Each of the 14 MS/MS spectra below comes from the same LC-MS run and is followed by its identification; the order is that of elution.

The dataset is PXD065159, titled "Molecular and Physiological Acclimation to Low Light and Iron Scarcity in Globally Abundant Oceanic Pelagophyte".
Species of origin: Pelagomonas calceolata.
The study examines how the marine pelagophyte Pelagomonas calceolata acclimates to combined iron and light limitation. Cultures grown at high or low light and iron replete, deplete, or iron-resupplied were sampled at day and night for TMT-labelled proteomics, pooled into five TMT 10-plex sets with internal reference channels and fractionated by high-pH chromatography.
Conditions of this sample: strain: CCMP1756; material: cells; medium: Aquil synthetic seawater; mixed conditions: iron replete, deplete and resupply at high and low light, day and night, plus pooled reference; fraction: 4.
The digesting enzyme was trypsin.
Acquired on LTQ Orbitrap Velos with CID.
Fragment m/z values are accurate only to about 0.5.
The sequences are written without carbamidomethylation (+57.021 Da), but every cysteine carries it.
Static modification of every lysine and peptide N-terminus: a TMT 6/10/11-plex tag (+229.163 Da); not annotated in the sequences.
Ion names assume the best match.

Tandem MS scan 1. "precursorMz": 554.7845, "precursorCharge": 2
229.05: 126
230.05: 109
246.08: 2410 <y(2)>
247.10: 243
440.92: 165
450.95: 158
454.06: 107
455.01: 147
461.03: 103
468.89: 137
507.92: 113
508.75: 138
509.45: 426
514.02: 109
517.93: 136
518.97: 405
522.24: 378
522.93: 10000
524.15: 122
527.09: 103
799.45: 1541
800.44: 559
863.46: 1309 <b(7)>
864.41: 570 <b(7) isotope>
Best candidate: AAM[+15.9949]ASADAR
Reliability: 90%
PTMs: oxidation on M3 | Monoisotopic mass: 1107.5545 Da

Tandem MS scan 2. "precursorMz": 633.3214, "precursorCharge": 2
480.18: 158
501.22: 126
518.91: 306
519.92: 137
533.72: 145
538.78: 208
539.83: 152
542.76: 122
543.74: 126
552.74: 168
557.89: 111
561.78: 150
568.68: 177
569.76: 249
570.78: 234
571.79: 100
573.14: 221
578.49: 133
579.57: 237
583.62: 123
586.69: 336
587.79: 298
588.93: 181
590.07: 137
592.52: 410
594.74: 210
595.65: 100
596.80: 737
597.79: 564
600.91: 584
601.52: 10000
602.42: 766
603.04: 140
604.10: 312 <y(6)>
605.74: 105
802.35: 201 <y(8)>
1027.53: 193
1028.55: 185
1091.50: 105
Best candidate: SM[+15.9949]PTSGAVDR
Reliability: 90%
PTMs: oxidation on M2 | Monoisotopic mass: 1264.6284 Da

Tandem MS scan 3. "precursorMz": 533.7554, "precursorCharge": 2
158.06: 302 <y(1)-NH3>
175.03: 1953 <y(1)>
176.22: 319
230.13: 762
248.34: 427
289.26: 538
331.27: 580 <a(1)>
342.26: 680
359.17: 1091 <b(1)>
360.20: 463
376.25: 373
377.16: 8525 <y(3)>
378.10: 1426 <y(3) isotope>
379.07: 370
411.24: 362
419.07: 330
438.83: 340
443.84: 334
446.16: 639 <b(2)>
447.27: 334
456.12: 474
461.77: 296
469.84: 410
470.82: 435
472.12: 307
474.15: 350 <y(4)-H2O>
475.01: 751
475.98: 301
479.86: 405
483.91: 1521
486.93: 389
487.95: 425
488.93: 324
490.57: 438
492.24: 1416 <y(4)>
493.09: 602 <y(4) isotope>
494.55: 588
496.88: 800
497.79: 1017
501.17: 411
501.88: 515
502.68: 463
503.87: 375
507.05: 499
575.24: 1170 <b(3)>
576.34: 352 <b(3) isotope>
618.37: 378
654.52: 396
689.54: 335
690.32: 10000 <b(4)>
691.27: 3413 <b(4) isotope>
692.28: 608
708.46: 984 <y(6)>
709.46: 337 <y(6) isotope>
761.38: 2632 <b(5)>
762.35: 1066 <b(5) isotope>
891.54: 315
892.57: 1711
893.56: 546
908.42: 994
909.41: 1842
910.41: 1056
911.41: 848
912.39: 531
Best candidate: ESEDAMR
Reliability: 99%
PTMs: only the fixed ones | Monoisotopic mass: 1065.4964 Da

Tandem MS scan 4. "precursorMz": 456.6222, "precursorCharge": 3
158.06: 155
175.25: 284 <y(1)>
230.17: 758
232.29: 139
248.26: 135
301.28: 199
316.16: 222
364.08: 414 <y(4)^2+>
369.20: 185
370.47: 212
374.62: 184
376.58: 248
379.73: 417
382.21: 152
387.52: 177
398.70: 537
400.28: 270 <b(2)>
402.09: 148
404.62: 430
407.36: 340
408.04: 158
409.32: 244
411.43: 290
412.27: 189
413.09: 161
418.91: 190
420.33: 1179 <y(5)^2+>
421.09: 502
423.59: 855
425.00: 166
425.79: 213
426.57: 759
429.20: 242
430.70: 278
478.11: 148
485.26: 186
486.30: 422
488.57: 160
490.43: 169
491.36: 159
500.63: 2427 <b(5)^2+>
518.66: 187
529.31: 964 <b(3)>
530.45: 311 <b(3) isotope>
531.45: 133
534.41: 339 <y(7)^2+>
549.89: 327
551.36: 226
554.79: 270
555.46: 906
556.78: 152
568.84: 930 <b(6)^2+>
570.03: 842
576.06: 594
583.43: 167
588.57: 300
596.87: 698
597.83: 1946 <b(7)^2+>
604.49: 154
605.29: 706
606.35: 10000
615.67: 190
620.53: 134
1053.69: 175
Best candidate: AVEIKHGR
Reliability: 99%
PTMs: only the fixed ones | Monoisotopic mass: 1366.8451 Da

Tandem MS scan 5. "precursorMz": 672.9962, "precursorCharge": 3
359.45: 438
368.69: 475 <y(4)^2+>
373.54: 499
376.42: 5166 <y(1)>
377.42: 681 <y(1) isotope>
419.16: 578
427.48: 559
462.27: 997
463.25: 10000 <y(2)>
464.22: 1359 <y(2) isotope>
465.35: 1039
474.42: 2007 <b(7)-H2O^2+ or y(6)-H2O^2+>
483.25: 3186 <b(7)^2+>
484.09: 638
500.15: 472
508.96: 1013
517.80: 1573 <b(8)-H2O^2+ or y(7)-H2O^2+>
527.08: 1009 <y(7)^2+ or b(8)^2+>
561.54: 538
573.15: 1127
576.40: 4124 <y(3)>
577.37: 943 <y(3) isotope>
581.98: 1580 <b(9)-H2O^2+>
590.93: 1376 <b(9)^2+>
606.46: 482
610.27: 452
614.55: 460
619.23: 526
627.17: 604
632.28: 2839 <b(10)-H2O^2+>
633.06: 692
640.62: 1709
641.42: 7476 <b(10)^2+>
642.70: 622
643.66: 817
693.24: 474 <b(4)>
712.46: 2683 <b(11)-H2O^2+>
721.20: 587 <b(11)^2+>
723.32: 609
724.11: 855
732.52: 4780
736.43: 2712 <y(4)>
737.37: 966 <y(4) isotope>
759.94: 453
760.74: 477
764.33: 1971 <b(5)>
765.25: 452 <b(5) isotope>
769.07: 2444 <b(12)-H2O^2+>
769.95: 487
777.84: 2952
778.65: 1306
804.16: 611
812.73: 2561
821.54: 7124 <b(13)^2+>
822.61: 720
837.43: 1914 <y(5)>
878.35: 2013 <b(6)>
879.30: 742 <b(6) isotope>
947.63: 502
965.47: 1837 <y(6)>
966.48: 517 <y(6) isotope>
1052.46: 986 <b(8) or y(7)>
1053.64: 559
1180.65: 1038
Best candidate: ESCSANSSQTCLSK
Reliability: 99%
PTMs: only the fixed ones | Monoisotopic mass: 2015.9658 Da

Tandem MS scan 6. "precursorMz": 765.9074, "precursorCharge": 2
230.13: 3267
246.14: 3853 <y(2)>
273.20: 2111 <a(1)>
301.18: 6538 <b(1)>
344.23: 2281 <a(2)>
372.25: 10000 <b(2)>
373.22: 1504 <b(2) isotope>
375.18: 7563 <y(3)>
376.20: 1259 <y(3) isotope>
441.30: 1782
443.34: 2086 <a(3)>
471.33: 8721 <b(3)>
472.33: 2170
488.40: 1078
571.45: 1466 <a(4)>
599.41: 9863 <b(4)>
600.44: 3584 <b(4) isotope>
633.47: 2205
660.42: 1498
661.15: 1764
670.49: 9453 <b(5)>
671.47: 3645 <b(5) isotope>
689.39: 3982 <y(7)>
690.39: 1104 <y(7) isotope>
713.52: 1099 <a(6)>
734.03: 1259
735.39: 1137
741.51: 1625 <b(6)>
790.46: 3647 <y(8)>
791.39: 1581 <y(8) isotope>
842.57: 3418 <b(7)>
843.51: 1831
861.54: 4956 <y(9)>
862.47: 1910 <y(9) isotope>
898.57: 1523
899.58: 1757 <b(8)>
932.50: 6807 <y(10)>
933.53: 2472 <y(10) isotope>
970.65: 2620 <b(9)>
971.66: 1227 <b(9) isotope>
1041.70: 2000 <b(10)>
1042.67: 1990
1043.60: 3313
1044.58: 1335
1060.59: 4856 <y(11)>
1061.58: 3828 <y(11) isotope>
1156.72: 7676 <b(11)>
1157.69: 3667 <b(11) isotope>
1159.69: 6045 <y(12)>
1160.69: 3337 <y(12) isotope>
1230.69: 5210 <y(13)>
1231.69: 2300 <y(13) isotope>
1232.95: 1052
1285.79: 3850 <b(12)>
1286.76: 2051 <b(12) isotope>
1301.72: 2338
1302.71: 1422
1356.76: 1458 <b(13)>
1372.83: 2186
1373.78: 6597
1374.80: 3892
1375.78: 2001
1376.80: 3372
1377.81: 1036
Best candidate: AAVQAATGAADEAR
Reliability: 99%
PTMs: only the fixed ones | Monoisotopic mass: 1529.8001 Da

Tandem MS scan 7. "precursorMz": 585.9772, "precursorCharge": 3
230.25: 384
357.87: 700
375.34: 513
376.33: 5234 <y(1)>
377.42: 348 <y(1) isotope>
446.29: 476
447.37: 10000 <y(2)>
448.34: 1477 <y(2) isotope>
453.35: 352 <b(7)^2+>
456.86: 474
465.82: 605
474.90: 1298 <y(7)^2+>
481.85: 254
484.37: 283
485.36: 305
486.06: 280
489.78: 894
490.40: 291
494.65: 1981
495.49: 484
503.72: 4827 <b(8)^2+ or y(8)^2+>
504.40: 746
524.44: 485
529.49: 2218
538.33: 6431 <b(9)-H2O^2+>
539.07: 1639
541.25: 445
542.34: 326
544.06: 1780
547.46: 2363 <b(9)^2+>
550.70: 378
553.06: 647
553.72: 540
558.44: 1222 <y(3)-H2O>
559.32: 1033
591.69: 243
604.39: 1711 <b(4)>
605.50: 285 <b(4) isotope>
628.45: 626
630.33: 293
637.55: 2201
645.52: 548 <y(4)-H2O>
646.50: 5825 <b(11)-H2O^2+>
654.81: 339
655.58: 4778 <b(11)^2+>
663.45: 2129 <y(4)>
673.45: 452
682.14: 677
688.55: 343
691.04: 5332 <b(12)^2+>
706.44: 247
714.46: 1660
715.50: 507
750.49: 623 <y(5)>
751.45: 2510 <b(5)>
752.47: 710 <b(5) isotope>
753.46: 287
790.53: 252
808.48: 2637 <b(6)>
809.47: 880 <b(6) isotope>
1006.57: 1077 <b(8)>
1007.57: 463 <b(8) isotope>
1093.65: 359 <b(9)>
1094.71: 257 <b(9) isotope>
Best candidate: ASSEFGPTSSEAK
Reliability: 99%
PTMs: only the fixed ones | Monoisotopic mass: 1754.9092 Da

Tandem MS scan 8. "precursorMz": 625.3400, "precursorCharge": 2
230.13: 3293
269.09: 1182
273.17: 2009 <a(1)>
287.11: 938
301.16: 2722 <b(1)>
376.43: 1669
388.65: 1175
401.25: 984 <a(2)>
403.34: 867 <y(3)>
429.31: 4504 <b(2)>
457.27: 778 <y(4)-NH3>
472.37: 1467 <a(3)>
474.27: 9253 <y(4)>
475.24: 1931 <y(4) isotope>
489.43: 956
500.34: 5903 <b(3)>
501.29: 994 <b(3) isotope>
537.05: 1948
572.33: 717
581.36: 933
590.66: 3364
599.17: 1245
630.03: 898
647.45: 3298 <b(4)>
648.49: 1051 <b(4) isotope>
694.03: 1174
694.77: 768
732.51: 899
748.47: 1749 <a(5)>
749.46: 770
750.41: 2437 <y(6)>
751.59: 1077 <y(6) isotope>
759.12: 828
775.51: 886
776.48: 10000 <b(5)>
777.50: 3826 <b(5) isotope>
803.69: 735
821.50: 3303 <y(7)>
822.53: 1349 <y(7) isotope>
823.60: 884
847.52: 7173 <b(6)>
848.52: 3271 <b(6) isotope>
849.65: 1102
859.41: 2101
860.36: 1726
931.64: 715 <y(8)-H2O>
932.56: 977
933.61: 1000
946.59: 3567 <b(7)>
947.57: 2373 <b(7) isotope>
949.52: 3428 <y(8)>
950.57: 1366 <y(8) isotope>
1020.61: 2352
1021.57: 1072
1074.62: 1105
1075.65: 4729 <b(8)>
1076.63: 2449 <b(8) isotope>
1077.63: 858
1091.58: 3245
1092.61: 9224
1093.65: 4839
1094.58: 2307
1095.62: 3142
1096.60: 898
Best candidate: AQAFEAVER
Reliability: 99%
PTMs: only the fixed ones | Monoisotopic mass: 1248.6665 Da

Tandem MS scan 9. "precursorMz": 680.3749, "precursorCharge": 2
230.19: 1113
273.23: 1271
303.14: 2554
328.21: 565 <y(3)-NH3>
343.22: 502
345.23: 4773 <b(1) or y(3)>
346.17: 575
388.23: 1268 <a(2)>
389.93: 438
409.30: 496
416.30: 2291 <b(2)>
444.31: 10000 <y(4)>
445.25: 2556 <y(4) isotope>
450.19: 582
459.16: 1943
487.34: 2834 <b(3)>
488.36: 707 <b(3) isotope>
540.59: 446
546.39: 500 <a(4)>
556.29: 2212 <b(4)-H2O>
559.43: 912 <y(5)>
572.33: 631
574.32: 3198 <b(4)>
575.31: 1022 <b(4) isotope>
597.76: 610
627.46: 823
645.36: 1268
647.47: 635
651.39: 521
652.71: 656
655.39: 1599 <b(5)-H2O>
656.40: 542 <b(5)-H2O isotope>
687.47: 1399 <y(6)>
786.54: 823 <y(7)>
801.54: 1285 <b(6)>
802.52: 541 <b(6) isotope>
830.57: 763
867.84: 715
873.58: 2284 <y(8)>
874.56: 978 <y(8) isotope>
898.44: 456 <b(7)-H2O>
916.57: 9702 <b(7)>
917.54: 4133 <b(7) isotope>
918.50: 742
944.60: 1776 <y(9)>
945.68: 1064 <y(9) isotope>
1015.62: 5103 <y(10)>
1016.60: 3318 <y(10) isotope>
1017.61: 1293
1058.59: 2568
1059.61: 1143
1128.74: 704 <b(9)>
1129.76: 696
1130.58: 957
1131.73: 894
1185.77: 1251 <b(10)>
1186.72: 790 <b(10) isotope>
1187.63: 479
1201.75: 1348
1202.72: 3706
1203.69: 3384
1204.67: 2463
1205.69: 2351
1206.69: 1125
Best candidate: DAASVQDVIGR
Reliability: 99%
PTMs: only the fixed ones | Monoisotopic mass: 1358.7357 Da

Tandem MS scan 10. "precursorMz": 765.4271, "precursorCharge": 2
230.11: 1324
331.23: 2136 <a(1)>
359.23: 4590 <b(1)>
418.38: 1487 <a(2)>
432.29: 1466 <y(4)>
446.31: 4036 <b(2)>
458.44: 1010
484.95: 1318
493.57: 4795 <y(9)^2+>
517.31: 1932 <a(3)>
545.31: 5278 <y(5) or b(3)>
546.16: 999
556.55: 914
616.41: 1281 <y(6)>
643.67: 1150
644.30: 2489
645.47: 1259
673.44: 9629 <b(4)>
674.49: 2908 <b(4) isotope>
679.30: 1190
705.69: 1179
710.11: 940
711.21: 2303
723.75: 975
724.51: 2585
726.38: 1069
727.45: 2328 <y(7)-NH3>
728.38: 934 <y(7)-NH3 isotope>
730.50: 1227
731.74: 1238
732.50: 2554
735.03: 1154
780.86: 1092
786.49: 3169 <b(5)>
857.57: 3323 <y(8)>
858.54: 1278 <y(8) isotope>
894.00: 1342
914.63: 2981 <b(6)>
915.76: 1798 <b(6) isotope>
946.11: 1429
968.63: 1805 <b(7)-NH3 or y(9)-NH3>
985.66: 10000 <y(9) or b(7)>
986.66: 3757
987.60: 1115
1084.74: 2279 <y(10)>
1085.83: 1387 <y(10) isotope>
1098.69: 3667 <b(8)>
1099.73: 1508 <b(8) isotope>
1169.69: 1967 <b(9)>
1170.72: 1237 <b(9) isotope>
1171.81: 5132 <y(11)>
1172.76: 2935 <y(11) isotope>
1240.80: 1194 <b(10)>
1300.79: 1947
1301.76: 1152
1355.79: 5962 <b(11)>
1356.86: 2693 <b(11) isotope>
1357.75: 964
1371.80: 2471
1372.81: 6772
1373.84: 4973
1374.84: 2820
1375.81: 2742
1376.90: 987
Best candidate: ESVQLQAIAADR
Reliability: 99%
PTMs: only the fixed ones | Monoisotopic mass: 1528.8412 Da

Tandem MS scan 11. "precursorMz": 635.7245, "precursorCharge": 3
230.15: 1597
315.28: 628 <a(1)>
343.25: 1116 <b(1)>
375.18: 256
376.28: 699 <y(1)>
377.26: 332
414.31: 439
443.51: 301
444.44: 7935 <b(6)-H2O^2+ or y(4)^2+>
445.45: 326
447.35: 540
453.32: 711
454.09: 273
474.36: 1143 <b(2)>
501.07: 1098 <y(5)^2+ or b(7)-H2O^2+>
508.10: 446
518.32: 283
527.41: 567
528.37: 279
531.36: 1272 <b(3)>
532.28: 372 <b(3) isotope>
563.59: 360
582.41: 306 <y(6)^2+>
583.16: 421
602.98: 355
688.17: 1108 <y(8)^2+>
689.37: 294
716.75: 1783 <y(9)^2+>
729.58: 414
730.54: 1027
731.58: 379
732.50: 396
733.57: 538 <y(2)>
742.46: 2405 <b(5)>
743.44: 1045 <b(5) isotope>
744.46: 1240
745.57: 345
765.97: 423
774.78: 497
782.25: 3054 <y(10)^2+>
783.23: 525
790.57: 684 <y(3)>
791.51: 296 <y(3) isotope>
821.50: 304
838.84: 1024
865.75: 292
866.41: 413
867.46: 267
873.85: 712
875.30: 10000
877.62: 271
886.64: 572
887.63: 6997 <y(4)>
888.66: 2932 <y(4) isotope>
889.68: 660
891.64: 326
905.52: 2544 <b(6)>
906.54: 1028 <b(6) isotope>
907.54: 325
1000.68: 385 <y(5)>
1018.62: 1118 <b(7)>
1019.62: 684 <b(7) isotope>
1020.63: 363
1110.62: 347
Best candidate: IMGPNYIPGKK
Reliability: 99%
PTMs: only the fixed ones | Monoisotopic mass: 1904.1526 Da

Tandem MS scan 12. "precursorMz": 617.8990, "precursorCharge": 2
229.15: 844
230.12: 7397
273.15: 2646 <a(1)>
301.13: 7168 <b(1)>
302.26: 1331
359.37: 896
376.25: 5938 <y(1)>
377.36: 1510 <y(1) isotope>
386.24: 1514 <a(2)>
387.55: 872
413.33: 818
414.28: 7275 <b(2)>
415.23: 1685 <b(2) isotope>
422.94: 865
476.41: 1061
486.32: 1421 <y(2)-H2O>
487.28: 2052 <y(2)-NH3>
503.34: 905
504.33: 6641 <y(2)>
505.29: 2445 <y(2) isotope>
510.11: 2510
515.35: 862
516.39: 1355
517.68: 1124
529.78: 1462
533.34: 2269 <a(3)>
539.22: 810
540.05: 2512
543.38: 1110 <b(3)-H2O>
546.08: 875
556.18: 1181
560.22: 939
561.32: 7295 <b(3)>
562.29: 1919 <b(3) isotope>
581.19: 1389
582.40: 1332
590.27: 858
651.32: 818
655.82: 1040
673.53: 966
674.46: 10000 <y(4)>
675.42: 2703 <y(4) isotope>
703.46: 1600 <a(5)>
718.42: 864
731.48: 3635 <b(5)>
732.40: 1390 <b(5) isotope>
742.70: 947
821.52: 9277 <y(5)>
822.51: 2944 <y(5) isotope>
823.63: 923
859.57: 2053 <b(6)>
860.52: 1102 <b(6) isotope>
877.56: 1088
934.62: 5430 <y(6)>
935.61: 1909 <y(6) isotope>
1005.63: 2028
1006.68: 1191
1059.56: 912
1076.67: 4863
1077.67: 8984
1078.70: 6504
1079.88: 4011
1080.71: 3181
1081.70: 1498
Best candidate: ALFGIQK
Reliability: 95%
PTMs: only the fixed ones | Monoisotopic mass: 1233.7851 Da

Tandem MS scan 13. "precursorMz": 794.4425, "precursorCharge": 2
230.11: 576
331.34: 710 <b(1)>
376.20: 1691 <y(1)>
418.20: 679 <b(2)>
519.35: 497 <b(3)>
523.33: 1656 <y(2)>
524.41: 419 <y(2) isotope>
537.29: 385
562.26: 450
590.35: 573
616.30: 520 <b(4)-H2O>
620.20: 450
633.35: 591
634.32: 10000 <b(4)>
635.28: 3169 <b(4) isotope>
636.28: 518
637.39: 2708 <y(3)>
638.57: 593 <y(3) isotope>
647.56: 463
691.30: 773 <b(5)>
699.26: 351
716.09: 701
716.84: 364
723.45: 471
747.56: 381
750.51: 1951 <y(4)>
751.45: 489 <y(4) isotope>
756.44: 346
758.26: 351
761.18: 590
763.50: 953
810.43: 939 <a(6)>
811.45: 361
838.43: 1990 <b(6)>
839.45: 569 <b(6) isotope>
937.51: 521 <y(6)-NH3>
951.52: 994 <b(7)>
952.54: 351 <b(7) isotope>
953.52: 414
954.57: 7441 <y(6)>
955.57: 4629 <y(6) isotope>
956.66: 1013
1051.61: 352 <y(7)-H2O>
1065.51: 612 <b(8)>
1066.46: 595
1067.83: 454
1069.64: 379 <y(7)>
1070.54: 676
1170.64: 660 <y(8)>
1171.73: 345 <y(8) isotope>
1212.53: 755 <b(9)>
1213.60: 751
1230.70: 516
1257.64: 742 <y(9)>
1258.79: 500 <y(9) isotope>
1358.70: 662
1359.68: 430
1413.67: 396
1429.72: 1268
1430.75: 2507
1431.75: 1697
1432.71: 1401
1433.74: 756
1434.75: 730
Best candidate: TSTDGFINFK
Reliability: 99%
PTMs: only the fixed ones | Monoisotopic mass: 1586.8710 Da

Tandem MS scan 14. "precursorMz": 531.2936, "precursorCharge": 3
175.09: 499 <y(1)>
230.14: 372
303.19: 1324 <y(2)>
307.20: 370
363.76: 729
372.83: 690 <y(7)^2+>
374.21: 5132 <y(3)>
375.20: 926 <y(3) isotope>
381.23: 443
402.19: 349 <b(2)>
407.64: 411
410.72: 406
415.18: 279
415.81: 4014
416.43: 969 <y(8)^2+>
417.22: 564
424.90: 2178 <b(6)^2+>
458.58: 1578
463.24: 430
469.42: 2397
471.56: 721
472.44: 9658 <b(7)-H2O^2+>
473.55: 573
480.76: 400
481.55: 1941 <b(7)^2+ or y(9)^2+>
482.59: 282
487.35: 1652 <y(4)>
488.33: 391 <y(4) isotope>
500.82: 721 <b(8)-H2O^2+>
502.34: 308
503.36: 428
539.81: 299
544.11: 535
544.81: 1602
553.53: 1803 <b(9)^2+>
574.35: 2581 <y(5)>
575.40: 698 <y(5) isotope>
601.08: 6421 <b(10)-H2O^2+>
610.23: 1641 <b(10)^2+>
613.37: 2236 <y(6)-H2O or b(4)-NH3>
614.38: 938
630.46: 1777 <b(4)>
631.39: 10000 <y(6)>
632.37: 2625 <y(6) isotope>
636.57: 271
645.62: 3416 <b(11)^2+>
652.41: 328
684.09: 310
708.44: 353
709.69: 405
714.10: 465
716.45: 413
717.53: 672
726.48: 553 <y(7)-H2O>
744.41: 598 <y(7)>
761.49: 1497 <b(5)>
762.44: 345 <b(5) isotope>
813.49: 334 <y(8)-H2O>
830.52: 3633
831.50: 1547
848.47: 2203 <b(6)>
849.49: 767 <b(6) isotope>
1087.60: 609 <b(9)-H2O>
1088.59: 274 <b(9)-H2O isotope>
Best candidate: ATLDMSLGSLAQR
Reliability: 99%
PTMs: only the fixed ones | Monoisotopic mass: 1590.8602 Da